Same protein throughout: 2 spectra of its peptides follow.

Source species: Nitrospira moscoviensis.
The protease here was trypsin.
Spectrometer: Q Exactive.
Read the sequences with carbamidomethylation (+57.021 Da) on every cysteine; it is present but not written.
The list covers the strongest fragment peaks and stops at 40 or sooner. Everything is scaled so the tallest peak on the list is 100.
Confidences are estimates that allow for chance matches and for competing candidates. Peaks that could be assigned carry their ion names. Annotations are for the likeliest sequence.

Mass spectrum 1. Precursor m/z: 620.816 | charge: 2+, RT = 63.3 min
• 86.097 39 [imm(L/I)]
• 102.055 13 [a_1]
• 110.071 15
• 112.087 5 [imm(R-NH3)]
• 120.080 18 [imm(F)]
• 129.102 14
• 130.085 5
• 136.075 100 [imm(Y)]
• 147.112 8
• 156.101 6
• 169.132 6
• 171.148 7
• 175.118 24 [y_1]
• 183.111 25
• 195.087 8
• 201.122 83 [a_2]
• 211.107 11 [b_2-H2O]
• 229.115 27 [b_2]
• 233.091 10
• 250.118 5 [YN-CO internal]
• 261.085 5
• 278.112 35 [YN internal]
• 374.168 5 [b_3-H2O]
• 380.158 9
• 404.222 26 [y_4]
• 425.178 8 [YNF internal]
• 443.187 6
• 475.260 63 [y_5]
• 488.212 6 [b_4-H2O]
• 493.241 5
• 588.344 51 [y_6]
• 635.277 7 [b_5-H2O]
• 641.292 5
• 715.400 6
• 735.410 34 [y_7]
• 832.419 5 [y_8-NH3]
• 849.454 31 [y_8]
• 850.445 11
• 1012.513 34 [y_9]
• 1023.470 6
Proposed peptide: EVYNFLASAAR (99%)

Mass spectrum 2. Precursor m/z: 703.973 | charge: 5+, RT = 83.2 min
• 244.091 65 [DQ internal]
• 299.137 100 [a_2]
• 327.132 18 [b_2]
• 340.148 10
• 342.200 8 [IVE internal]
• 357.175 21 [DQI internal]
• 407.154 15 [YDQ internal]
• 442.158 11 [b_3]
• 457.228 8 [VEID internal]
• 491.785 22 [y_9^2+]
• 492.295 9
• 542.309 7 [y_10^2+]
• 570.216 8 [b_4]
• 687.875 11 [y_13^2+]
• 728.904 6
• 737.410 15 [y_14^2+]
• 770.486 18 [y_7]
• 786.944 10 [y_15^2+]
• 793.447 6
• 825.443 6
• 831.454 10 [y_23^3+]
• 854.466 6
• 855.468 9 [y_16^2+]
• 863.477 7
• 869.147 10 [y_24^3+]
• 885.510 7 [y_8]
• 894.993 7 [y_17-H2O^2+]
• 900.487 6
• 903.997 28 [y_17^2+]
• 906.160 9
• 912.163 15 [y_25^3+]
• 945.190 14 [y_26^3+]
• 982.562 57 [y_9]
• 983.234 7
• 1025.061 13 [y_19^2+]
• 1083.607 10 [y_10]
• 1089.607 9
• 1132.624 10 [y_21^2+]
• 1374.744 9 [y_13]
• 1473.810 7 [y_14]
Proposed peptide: YYDQIVEIDLSKLEPHVVGPHTPDLARPVSK (99%)

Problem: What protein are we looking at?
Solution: Aconitate hydratase A (acnA, A0A0K2G845).

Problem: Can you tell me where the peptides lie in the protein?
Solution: EVYNFLASAAR (114-124), YYDQIVEIDLSKLEPHVVGPHTPDLARPVSK (304-334).

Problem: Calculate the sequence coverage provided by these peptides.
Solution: 42 of the 748 residues, or 6%.